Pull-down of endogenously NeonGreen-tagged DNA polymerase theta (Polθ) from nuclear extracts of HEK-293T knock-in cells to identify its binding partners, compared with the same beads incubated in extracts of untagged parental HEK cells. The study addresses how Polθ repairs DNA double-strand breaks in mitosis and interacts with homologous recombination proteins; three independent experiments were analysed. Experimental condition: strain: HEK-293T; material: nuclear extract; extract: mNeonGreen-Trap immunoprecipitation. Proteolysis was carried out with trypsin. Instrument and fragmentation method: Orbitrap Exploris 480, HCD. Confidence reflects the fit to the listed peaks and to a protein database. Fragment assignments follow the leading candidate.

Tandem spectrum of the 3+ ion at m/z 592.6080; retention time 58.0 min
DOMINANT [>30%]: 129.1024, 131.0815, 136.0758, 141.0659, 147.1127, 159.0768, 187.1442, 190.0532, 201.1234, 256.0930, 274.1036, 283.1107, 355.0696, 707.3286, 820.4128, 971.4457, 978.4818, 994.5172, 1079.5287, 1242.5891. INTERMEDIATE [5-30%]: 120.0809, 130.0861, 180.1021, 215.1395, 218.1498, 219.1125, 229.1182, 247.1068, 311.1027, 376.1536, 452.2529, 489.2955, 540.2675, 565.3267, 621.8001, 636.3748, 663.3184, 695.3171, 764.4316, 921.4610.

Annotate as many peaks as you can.
y1-H2O+ = 129.1024; y1-NH3+ = 130.0861; a2+ = 131.0815; Imm-Y = 136.0758; b2-H2O+ = 141.0659; y1+ = 147.1127; b2+ = 159.0768; int(TL-CO) = 187.1442; int(DI-CO) = 201.1234; int(TL) = 215.1395; int(DI) = 229.1182; b3-H2O+ = 256.0930; b3+ = 274.1036; int(DIM(ox)) = 376.1536; y3+ = 489.2955; y9++ = 540.2675; y10++ = 621.8001; y11-CH4SO++ = 663.3184; y11++ = 695.3171; y5+ = 707.3286; y6+ = 820.4128; y7+ = 921.4610; y8+ = 978.4818; y9+ = 1079.5287; y10+ = 1242.5891

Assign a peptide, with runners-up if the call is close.
GTDIM(ox)YTGTLDCWRK, near certain, 99%

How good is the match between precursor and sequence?
Theory gives m/z 592.6079; the error is then +0.2 ppm.

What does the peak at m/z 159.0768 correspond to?
Identity of m/z 159.0768: b2+ - the first 2 residues (GT), charge 1+.